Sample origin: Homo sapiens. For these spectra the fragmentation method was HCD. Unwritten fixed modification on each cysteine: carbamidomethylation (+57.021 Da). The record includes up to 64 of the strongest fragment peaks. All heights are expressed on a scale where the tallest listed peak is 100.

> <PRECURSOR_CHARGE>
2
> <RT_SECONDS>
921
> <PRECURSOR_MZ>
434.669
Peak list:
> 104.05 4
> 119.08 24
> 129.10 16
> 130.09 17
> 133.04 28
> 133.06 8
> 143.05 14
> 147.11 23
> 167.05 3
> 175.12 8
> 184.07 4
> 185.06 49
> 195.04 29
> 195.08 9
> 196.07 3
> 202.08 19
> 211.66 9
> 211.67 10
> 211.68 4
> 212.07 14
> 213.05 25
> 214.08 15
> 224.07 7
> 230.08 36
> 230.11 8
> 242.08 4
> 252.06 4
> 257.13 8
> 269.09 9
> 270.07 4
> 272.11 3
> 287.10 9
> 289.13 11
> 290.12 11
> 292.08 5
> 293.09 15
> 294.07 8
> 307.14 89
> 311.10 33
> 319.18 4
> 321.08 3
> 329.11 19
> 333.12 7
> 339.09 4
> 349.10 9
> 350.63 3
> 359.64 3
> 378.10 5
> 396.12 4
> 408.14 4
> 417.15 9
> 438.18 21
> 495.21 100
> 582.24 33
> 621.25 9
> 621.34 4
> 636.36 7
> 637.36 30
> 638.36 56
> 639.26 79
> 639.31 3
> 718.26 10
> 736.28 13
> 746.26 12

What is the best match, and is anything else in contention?
DNGSGMCK - secure, 99%

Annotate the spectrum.
imm. M 104.05; y1-18 129.10; y1-17 130.09; imm. C(cam) 133.04; y1 147.11; a2 202.08; b2-18 212.07; b2-17 213.05; b2 230.08; b3-18 269.09; b3-17 270.07; b3 287.10; y2-18 289.13; y2-17 290.12; internal MC 292.08; y2 307.14; internal GSGM 333.12; internal GMC 349.10; y3 438.18; y4 495.21; y5 582.24; y6-18 621.25; y6 639.26; y7-17 736.28

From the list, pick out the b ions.
b2 and b3.

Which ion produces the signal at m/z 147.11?
Assignment for m/z 147.11: y1, i.e. the last residue (K), charge 1+.